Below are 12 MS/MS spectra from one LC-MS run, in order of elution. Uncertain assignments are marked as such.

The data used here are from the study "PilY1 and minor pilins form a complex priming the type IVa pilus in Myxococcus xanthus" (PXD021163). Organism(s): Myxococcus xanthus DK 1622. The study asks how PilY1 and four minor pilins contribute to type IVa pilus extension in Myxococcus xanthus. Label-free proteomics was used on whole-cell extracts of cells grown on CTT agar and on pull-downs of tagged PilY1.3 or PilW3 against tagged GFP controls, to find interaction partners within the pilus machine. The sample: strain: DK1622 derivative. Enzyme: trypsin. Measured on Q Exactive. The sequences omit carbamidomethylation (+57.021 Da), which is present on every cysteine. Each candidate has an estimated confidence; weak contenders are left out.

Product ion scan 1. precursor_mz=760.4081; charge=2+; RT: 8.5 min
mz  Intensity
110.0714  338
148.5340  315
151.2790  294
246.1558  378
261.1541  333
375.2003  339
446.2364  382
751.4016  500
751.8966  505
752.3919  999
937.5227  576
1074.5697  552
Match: RPLVGNNVSHANNK, 90%
Identified fragments: 937.52: b9; 1074.57: b10; 751.90: precursor-NH3++; 751.40: precursor-H2O++; 446.24: y4; 375.20: y3; 110.07: imm H; 261.15: y2

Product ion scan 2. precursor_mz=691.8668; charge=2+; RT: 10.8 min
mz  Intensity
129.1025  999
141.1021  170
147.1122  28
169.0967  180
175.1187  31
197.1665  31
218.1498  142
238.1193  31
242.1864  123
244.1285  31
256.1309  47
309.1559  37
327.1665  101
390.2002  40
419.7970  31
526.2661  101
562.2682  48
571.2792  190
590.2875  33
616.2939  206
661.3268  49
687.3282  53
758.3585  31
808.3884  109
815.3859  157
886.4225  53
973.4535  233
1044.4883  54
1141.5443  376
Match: LKPASAGAAPEGDAK, 99%
Identified fragments: 129.10: y1-H2O; 1141.54: y13; 973.45: y11; 616.29: y6; 571.28: y13++; 169.10: internal PA; 141.10: internal PA-CO; 815.39: y9; 218.15: y2; 242.19: b2; 327.17: internal PASA; 1044.49: y12; 687.33: y7; 886.42: y10; 562.27: y13-H2O++; 390.20: y4; 758.36: y8; 147.11: y1

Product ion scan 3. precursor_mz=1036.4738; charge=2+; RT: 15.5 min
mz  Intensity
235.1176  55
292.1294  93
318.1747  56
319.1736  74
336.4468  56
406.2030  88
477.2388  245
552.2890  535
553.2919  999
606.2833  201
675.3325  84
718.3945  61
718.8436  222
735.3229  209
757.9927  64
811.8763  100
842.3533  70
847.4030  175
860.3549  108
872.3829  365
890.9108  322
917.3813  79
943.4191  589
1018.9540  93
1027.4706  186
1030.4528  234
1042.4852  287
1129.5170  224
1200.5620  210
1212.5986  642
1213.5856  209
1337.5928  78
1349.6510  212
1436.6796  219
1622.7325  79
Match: YQSAGESHGLVAHEEASSGR, 99%
Identified fragments: 1212.60: y12; 943.42: y9; 872.38: y8; 890.91: y18++; 1042.49: y10; 477.24: y5; 1030.45: b10; 1129.52: b11; 718.84: y14++; 1436.68: y14; 1349.65: y13; 1200.56: b12; 735.32: y7; 606.28: y6; 1027.47: precursor-H2O++; 847.40: y17++; 860.35: b8; 811.88: y16++; 292.13: b2; 406.20: y4; 675.33: y13++; 1622.73: y16; 917.38: b9; 319.17: y3

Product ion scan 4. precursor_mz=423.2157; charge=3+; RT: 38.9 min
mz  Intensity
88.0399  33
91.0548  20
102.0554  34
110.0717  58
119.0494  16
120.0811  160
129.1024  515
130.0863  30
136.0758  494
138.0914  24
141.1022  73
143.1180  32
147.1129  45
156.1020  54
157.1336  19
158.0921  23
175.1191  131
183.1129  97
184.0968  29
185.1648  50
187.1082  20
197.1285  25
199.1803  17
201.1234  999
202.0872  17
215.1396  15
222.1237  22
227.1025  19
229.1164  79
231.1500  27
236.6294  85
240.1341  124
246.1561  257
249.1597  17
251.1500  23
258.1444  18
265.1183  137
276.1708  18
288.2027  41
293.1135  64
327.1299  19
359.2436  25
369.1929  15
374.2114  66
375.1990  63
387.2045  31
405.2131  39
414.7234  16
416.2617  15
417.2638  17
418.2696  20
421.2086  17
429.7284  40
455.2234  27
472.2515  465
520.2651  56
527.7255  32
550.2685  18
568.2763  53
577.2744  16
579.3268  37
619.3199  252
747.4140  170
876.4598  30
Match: DLYEKFPEAR, 99%
Identified fragments: 201.12: a2; 136.08: imm Y; 472.25: y4; 246.16: y2; 619.32: y5; 747.41: y6; 120.08: imm F; 265.12: internal YE-CO; 175.12: y1; 240.13: internal EK-H2O; 236.63: y4++; 229.12: b2; 374.21: y6++; 293.11: internal YE; 375.20: y3; 520.27: y8++; 568.28: internal YEKF; 429.73: y7-H2O++; 405.21: internal EKF; 102.06: imm E; 88.04: a1; 387.20: internal EKF-H2O; 876.46: y7; 455.22: y4-NH3; 158.09: y1-NH3; 227.10: internal PE; 258.14: internal EK; 276.17: internal KF; 421.21: internal YEK

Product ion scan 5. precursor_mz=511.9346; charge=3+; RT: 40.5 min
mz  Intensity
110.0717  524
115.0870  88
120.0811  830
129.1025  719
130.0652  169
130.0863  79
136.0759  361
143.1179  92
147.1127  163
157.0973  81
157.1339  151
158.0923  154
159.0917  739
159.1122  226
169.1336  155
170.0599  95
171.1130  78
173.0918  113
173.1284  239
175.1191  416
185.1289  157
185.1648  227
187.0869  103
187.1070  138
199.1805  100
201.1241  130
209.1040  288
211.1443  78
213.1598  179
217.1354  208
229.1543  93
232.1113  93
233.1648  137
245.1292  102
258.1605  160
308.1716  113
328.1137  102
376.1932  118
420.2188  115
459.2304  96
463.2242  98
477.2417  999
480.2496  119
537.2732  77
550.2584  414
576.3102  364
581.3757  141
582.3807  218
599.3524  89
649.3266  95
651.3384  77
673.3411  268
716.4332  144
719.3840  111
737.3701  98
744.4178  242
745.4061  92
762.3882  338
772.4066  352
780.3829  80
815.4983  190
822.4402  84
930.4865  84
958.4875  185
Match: FRSPQGVWVGTSGR, 90%
Identified fragments: 477.24: y5; 120.08: imm F; 159.09: imm W; 175.12: y1; 576.31: y6; 772.41: b7; 762.39: y7; 673.34: b6; 744.42: a7; 958.49: b8; 158.09: y1-NH3; 420.22: y4; 459.23: y5-H2O

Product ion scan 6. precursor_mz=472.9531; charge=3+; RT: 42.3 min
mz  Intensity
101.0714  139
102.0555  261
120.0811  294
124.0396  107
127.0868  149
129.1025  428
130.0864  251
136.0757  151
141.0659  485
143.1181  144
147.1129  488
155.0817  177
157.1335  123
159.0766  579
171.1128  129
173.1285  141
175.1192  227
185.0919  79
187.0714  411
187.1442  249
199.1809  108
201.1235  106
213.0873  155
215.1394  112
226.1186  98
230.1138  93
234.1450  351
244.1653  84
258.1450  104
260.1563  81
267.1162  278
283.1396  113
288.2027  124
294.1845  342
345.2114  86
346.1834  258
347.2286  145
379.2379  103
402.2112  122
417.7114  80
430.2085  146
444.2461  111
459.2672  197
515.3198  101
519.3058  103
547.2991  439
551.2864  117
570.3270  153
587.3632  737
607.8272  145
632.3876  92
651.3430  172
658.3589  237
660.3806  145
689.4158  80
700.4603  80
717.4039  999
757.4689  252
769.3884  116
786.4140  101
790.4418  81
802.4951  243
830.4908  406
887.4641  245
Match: YRGVALGLLGNRK, 90%
Identified fragments: 717.40: b7; 587.36: y5; 147.11: y1; 547.30: b5; 129.10: y1-H2O; 830.49: b8; 294.18: y5++; 757.47: y7; 130.09: y1-NH3; 802.50: a8; 136.08: imm Y; 660.38: b6; 379.24: y7++; 519.31: a5; 632.39: a6

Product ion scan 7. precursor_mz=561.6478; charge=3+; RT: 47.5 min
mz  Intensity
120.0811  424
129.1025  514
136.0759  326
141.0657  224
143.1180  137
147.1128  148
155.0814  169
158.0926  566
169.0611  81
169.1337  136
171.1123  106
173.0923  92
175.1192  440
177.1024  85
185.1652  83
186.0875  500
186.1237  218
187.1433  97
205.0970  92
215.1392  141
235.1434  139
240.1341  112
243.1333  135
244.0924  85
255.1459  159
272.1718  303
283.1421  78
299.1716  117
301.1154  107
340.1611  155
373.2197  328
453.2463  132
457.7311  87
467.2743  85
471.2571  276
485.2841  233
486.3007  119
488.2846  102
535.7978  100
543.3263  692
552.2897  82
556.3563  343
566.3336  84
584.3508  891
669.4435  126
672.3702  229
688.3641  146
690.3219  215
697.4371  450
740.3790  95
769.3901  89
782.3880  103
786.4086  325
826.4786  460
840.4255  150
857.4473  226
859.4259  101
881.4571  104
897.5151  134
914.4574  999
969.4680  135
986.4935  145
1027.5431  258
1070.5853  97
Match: RLGASVLEANEGLTPR, 90%
Identified fragments: 584.35: b6; 543.33: y5; 158.09: y1-NH3; 826.48: b8; 697.44: b7; 175.12: y1; 556.36: a6; 373.22: y3; 786.41: y7; 272.17: y2; 485.28: b5; 672.37: y6; 857.45: y8; 255.15: y2-NH3; 840.43: y8-NH3; 986.49: y9; 215.14: internal LT; 235.14: y4-NH3++; 143.12: internal LG-CO; 243.13: internal LE; 969.47: y9-NH3; 897.52: b9; 669.44: a7; 486.30: y4; 301.12: internal NEG; 171.11: internal LG; 187.14: internal LT-CO; 769.39: y7-NH3; 244.09: internal NE; 467.27: b5-H2O
Another precursor seems to contribute: NALGDGKLPEAEEALR (3+), giving 186.09: b2; 299.17: b3; 488.28: y4; 688.36: y6; 914.46: y8; 1027.54: y9

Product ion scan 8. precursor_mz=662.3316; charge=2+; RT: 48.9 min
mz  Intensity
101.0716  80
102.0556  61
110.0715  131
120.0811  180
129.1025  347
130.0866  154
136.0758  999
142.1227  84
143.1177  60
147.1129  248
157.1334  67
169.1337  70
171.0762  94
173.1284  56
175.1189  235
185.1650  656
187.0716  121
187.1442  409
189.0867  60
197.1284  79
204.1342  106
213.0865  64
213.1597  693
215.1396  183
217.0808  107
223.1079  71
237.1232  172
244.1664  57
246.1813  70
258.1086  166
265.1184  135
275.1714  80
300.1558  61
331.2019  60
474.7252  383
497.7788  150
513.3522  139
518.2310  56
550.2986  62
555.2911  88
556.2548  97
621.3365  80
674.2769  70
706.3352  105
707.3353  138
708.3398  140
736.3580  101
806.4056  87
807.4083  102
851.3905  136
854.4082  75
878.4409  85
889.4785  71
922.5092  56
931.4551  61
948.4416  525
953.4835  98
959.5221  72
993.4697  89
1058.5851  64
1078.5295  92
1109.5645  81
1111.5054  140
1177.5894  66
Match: ADAIVLM[+15.9949]TMTNK, 45%; else ADAIVLMTM[+15.9949]TNK, 45%
Same sequence; the site is what is uncertain.
Identified fragments for the first candidate: 129.10: y1-H2O; 147.11: y1; 258.11: b3; 130.09: y1-NH3; 187.07: b2; 953.48: y8; 854.41: y7; 889.48: y8-CH4SO

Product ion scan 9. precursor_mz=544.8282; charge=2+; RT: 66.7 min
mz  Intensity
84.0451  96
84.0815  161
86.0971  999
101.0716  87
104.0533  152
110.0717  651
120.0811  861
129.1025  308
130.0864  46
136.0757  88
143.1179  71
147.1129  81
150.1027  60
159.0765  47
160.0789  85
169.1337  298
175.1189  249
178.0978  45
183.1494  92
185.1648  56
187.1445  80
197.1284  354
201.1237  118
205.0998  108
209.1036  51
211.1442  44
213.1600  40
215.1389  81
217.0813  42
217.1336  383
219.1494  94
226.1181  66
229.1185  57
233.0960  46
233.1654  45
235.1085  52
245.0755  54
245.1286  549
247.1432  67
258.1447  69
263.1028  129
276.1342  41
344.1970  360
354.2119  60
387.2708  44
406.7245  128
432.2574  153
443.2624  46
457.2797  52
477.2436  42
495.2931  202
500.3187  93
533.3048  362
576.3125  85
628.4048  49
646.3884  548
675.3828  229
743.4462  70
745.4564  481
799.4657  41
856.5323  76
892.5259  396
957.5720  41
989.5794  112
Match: VPFVLTGSIR, 99%
Identified fragments: 86.10: imm L/I; 120.08: imm F; 245.13: internal PF; 646.39: y6; 745.46: y7; 892.53: y8; 217.13: internal PF-CO; 533.30: y5; 344.20: b3; 197.13: b2; 169.13: a2; 175.12: y1; 495.29: y9++; 432.26: y4; 201.12: internal SI; 989.58: y9; 219.15: internal FV-CO; 215.14: internal LT; 187.14: internal LT-CO; 258.14: internal GSI; 247.14: internal FV; 185.16: internal VL-CO; 457.28: internal PFVL; 159.08: internal TG; 443.26: b4; 213.16: internal VL

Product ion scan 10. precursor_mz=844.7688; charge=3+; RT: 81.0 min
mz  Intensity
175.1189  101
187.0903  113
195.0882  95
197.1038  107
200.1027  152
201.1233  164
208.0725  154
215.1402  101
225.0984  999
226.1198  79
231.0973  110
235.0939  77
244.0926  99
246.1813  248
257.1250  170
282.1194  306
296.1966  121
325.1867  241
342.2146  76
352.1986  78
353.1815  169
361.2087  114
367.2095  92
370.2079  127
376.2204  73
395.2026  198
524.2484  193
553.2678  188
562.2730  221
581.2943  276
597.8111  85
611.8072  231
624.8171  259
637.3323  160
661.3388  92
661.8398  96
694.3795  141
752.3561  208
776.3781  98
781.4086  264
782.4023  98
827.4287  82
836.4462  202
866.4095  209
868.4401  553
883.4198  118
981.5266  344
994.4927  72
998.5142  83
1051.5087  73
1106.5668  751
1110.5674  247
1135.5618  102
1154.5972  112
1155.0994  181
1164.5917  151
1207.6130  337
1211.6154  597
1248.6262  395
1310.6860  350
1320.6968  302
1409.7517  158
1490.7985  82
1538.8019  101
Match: SHGIELDNKEVVTELSSLGYDVK, 99%
Identified fragments: 225.10: b2; 1211.62: y11; 868.44: y8; 1310.69: y12; 981.53: y9; 282.12: b3; 581.29: y5; 781.41: y7; 246.18: y2; 1110.57: y10; 611.81: b11++; 562.27: b10++; 866.41: b8; 752.36: b7; 395.20: b4; 524.25: b5; 553.27: b10-H2O++; 1155.10: y21++ isotope; 201.12: internal VT; 637.33: b6; 1409.75: y13; 694.38: y6; 361.21: y3; 1154.60: y21++; 231.10: internal TE; 197.10: a2; 1538.80: y14; 661.84: b12++ isotope; 195.09: internal HG; 661.34: b12++; 367.21: a4; 994.49: b9

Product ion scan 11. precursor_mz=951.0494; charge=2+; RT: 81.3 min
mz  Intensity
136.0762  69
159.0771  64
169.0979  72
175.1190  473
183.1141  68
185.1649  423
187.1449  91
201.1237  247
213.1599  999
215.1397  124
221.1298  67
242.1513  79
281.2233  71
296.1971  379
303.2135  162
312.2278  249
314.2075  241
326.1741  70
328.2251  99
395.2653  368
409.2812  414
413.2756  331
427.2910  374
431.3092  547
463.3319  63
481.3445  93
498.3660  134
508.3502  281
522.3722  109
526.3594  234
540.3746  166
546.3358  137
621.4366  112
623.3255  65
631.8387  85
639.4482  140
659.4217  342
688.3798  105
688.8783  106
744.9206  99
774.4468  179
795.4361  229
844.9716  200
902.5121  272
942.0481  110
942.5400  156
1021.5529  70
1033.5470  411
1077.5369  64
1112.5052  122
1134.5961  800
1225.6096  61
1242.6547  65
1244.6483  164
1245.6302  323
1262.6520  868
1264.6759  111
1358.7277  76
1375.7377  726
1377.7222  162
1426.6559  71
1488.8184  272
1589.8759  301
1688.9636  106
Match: VLVTLLQTMQDLDKKR, 99%
Identified fragments: 213.16: b2; 1262.65: y10; 1134.60: y9; 1375.74: y11; 431.31: y3; 175.12: y1; 185.16: a2; 1033.55: y8; 296.20: internal LVT-H2O; 427.29: internal LVTL; 395.27: b4-H2O; 659.42: y5; 413.28: b4; 1245.63: y10-NH3; 1589.88: y13; 508.35: b5-H2O; 902.51: y7; 1488.82: y12; 312.23: b3; 201.12: internal VT; 314.21: internal LVT; 526.36: b5; 795.44: y13++; 844.97: y14++; 774.45: y6; 1244.65: y10-H2O; 303.21: y2; 942.54: precursor-NH3++; 639.45: b6; 546.34: y4; 498.37: a5; 215.14: internal TL; 621.44: b6-H2O; 942.05: precursor-H2O++; 688.88: y11++ isotope; 688.38: y11++; 328.23: internal TLL; 744.92: y12++; 187.14: internal TL-CO; 242.15: internal LQ; 183.11: internal VT-H2O

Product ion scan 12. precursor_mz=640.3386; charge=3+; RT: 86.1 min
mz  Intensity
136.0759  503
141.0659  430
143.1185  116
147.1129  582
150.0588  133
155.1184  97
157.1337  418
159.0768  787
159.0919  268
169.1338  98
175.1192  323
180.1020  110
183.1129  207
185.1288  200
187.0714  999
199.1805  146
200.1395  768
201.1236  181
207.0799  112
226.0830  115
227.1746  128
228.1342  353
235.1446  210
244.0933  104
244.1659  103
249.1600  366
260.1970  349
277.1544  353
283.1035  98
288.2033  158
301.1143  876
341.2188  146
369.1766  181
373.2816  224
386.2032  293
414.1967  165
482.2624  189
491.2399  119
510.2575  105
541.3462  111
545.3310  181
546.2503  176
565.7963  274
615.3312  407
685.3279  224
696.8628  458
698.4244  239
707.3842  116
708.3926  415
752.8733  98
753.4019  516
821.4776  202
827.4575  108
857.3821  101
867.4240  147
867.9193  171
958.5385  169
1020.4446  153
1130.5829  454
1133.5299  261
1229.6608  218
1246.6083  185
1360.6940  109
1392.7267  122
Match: GENILYVGDHIYGDILK, 99%
Identified fragments: 187.07: b2; 301.11: b3; 159.08: a2; 200.14: internal NI-CO; 147.11: y1; 753.40: y13++; 136.08: imm Y; 696.86: y12++; 1130.58: y10; 708.39: y6; 615.33: y11++; 249.16: internal LY-CO; 228.13: internal NI; 277.15: internal LY; 260.20: y2; 386.20: a4; 565.80: y10++; 373.28: y3; 1229.66: y11; 821.48: y7; 545.33: y5; 958.54: y8; 414.20: b4; 341.22: internal NIL; 199.18: internal IL-CO; 227.17: internal IL; 1392.73: y12; 226.08: internal EN-H2O; 510.26: b5-NH3; 244.09: internal EN; 283.10: b3-H2O